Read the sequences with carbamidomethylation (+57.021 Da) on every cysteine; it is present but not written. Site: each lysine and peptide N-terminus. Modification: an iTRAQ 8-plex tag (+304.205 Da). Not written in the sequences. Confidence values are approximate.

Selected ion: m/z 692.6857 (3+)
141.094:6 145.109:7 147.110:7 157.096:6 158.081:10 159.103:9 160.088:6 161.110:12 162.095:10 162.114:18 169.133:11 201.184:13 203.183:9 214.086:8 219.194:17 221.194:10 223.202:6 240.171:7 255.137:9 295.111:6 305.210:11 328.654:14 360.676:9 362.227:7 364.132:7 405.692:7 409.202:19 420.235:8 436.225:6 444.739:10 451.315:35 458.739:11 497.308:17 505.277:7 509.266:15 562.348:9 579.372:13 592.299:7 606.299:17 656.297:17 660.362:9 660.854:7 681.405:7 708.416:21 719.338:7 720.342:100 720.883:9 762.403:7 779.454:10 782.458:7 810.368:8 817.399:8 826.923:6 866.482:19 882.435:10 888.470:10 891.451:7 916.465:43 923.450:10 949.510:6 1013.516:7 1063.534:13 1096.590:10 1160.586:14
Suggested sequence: DGENPVFM(+15.99)SAEQK (confidence 0.99)
Theoretical neutral mass: 2075.0455 Da | Error: -4.9 ppm | Intensity explained: 45% | Cleavages seen: 11 of 12 | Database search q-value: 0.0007
Interpreted peaks:
295.11	int. FM(+15.99)
305.21	whole tag
420.24	b1
451.32	y1
562.35	y2-NH3
579.37	y2
606.30	b3
708.42	y3
720.34	b4
779.45	y4
817.40	b5
866.48	y5
888.47	a6
916.47	b6
1013.52	y6
1063.53	b7
1096.59	y7-CH4SO
1160.59	y7

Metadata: Sample from Phaeodactylum tricornutum. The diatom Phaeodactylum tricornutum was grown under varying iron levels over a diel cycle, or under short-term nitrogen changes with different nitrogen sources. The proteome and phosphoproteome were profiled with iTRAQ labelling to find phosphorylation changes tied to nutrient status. Sample conditions: material: cells. Peptides were produced with trypsin as the protease. MS instrument: LTQ Orbitrap Velos.